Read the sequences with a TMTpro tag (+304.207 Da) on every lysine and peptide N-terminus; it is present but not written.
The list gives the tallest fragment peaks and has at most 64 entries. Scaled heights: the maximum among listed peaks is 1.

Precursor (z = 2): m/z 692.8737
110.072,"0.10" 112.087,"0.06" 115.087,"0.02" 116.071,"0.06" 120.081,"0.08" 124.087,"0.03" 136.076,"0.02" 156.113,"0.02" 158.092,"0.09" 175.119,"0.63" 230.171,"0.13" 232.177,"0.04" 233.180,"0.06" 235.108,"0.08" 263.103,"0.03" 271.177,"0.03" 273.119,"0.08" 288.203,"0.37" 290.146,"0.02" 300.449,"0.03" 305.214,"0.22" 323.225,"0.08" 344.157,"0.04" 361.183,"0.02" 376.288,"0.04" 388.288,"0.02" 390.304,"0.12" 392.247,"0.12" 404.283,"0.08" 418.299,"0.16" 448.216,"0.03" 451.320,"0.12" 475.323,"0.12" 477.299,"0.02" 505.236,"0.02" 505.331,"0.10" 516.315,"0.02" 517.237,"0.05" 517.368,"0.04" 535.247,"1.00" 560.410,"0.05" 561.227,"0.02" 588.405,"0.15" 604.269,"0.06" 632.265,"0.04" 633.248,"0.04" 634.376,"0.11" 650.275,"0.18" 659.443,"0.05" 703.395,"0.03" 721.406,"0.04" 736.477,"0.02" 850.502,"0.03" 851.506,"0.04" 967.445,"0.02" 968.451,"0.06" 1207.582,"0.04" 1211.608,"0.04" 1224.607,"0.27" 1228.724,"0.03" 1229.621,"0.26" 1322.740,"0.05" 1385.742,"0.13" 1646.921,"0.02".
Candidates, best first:
  IGLFN(deam)SSADR: 0.99
Calculated mass: 1383.7319 Da
Precursor mass error: +0.7 ppm
Intensity explained: 54%
Cleavages seen: 9 of 9
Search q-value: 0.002
Protein: Glycogen [starch] synthase, muscle (GYS1, P13807)
Protein positions: 463-472
Taxon: Homo sapiens
Precursor neutral mass: 1383.733 Da
Stretches of unproven order: none
Peak assignments:
- imm. R-NH3, 112.087
- imm. F, 120.081
- y1-NH3, 158.092
- y1, 175.119
- int(FN(deam)-CO), 235.108
- int(FN(deam)), 263.103
- y2-NH3, 273.119
- y2, 290.146
- whole tag, 305.214
- y3-NH3, 344.157
- y3, 361.183
- a1, 390.304
- b1, 418.299
- y4, 448.216
- b2, 475.323
- y5-H2O, 517.237
- y5, 535.247
- a3, 560.410
- b3, 588.405
- y6-H2O, 632.265
- y6-NH3, 633.248
- y6, 650.275
- b5, 850.502
- y9, 967.445

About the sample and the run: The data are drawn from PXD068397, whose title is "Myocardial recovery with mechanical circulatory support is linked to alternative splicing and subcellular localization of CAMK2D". Source organism: Homo sapiens. The study seeks molecular signatures of myocardial recovery (reverse remodeling) after left ventricular assist device support in heart failure. Paired pre- and post-LVAD myocardial samples from responders and non-responders, plus non-failing control hearts, were profiled by RNA-seq and TMT proteomics and phosphoproteomics, with follow-up in rodent cardiomyocytes and engineered heart tissues. The digestion used trypsin. The mass spectrometer was Q Exactive HF-X. Where isotope peaks gave a fragment's charge, it was converted to its singly charged m/z.